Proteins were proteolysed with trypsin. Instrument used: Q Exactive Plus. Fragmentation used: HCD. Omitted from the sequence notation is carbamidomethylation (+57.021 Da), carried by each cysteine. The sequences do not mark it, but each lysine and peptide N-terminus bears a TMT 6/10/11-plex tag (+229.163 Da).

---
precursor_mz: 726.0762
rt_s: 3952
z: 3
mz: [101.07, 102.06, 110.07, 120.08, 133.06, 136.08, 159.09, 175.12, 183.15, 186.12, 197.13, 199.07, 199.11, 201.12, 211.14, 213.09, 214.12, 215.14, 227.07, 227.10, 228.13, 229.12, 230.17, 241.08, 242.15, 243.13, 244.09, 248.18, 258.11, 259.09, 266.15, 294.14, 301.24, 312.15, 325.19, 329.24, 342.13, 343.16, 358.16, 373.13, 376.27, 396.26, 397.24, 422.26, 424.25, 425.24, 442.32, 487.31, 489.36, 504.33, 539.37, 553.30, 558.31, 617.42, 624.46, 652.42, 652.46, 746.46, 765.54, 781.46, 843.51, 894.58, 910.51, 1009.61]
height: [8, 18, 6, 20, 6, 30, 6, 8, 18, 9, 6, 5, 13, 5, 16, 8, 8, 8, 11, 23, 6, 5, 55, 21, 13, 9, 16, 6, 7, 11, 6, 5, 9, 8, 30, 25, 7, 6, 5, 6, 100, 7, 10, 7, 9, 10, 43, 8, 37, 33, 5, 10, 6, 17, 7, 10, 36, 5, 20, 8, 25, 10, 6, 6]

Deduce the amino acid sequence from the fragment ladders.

Neutral precursor mass: 2175.207 Da, from m/z 726.0762 at charge 3+.

y ladder as read from the C-terminus, with water plus a proton (19.018) as the base:
y1 376.27: +357.25 = K(+229.16)
y2 489.36: +113.09 = L/I
y3 652.42: +163.06 = Y
y4 781.46: +129.04 = E
y5 910.51: +129.05 = E
Subtracting the last y ion from MH+: 1265.70 = a stretch of undetermined residues

b fragments, read from the N-terminus, starting with one proton (1.007):
b1 329.24: +328.23 = V with the terminal +229.16
b2 442.32: +113.08 = L/I
b3 539.37: +97.05 = P
b4 652.46: +113.09 = L/I
b5 765.54: +113.08 = L/I
b6 894.58: +129.04 = E
b7 1009.61: +115.03 = D

b 1009.61 plus y 910.51 differs from the neutral mass plus two protons by 257.10 = a gap that fits A + W, or C(+57.02) + P, or E + Q (order open)

These steps get as far as VLPLLED[257.10]EEYLK, leaving the gaps open. Leu and Ile weigh the same, so both are written L.

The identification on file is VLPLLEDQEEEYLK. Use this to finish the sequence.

QE accounts for the 257.10 gap (calc. 257.101).
Peptide mass: 2175.208 Da (calculated).

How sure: 99%
Fragment annotation: 376.27 = y1, 489.36 = y2, 652.42 = y3, 781.46 = y4, 910.51 = y5, 329.24 = b1, 442.32 = b2, 539.37 = b3, 652.46 = b4, 765.54 = b5, 894.58 = b6, 1009.61 = b7, 301.24 = a1, 624.46 = a4, 358.16 = int(LED), 373.13 = int(EDQ), 101.07 = imm. Q, 102.06 = imm. E, 136.08 = imm. Y, 230.17 = cleaved tag